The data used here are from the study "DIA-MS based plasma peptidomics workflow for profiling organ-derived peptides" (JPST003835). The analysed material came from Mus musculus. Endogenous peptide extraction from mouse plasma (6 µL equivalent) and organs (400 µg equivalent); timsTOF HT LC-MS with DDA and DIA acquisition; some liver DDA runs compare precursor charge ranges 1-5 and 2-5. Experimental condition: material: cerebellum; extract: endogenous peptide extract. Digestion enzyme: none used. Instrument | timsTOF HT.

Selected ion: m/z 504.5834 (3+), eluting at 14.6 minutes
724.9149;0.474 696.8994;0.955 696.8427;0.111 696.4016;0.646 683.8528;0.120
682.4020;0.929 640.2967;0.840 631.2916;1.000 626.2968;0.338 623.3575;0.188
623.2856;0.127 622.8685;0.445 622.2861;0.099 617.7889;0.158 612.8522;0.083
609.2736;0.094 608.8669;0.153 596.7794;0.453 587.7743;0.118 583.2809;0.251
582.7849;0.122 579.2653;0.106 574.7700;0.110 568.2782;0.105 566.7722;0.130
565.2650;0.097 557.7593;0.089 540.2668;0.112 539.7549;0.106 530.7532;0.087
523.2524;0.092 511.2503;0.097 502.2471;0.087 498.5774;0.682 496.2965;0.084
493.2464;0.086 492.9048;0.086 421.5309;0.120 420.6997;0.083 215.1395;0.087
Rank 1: RAAKMNDSFGGGSLT, probability 0.90
Formula: C62H102N20O22S | Monoisotopic mass: 1510.7198 Da | Precursor mass error: +5.6 ppm | Matched intensity: 37% | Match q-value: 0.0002 | From protein: ATP synthase F(1) complex subunit alpha, mitochondrial (Atp5f1a, Q03265) | Order not shown by the fragments: R1-F9
Peak identities:
724.9149;0.474(n/a) 696.8994;0.955(n/a) 696.8427;0.111(b14++) 696.4016;0.646(n/a) 683.8528;0.120(n/a)
682.4020;0.929(n/a) 640.2967;0.840(b13++) 631.2916;1.000(b13-H2O++) 626.2968;0.338(n/a) 623.3575;0.188(n/a)
623.2856;0.127(n/a) 622.8685;0.445(n/a) 622.2861;0.099(n/a) 617.7889;0.158(n/a) 612.8522;0.083(n/a)
609.2736;0.094(n/a) 608.8669;0.153(n/a) 596.7794;0.453(b12++) 587.7743;0.118(b12-H2O++) 583.2809;0.251(n/a)
582.7849;0.122(n/a) 579.2653;0.106(n/a) 574.7700;0.110(n/a) 568.2782;0.105(b11++) 566.7722;0.130(n/a)
565.2650;0.097(n/a) 557.7593;0.089(n/a) 540.2668;0.112(n/a) 539.7549;0.106(b10++) 530.7532;0.087(b10-H2O++)
523.2524;0.092(n/a) 511.2503;0.097(b9++) 502.2471;0.087(b9-H2O++) 498.5774;0.682(prec-H2O+++) 496.2965;0.084(n/a)
493.2464;0.086(n/a) 492.9048;0.086(n/a) 421.5309;0.120(n/a) 420.6997;0.083(n/a) 215.1395;0.087(y2-H2O+)